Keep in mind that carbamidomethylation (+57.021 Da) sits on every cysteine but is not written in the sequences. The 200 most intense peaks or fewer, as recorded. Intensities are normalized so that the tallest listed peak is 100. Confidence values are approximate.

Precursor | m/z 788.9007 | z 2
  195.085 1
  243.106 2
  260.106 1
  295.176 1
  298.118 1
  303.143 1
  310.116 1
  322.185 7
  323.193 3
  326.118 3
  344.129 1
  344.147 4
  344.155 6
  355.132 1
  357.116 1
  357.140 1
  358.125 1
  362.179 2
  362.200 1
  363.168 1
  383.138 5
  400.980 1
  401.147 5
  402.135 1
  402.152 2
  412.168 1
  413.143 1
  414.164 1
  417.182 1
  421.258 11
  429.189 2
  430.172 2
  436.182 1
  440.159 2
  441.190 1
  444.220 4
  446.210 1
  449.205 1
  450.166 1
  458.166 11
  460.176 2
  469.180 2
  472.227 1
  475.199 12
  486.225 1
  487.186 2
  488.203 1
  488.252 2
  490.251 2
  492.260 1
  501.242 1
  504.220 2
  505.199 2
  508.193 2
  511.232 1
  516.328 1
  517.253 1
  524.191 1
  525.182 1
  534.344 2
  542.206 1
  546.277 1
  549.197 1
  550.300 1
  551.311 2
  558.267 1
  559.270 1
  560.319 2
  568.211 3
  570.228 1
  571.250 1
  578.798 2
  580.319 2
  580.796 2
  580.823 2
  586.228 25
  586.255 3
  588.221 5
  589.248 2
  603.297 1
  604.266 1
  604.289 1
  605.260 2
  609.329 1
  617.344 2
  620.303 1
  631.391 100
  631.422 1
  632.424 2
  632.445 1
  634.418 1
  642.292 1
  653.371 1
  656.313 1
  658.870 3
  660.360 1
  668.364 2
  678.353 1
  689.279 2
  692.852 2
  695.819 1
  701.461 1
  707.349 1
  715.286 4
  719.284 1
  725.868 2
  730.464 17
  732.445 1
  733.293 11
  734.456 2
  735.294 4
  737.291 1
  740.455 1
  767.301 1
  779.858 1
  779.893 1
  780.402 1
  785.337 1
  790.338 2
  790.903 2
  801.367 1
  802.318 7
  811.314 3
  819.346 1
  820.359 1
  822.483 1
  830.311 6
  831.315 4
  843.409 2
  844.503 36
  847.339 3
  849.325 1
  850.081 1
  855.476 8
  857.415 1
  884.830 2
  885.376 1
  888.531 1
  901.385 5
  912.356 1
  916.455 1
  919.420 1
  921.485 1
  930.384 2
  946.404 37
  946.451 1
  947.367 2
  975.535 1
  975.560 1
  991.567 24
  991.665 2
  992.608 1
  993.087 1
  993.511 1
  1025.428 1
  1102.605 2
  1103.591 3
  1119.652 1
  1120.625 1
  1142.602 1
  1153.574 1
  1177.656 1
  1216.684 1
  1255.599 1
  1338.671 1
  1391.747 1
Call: (pyro)-QMTGGQFNVPIVFR
Confidence: 99%
Formula: C72H109N19O19S; Precursor error: +0.0 ppm; Intensity explained: 62%; Bonds covered: 10 of 13; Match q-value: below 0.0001; Neutral mass: 1575.787 Da; Residues whose order the peaks leave open: Q1-T3, F13-R14
Fragment matches: 631.391 -> y5, 946.404 -> b9, 844.503 -> y7, 586.228 -> b6, 991.567 -> y8, 730.464 -> y6, 458.166 -> b5, 421.258 -> y3, 733.293 -> b7, 322.185 -> y2, 344.155 -> int. TGGQ, 830.311 -> b8-NH3, 383.138 -> b4-H2O, 401.147 -> b4, 715.286 -> b7-H2O, 831.315 -> b8-NH3 iso1, 568.211 -> b6-H2O, 847.339 -> b8, 658.870 -> y12-H2O^2+, 326.118 -> b3-H2O, 1102.605 -> y9-NH3, 243.106 -> int. GGQ, 580.319 -> y10-NH3^2+, 402.152 -> b4 iso1, 534.344 -> y4, 617.344 -> y11^2+, 580.823 -> y10-NH3^2+ iso1, 430.172 -> a5, 560.319 -> y9^2+, 440.159 -> b5-H2O, 780.402 -> precursor-H2O^2+ iso1, 1119.652 -> y9, 779.893 -> precursor-H2O^2+, 516.328 -> y4-H2O, 819.346 -> a8, 1255.599 -> b12, 344.129 -> b3

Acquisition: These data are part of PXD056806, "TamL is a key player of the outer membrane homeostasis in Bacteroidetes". The sample was prepared from Flavobacterium johnsoniae. The sample: medium: CYE medium. Proteolysis was carried out with trypsin. Instrument used: timsTOF Pro.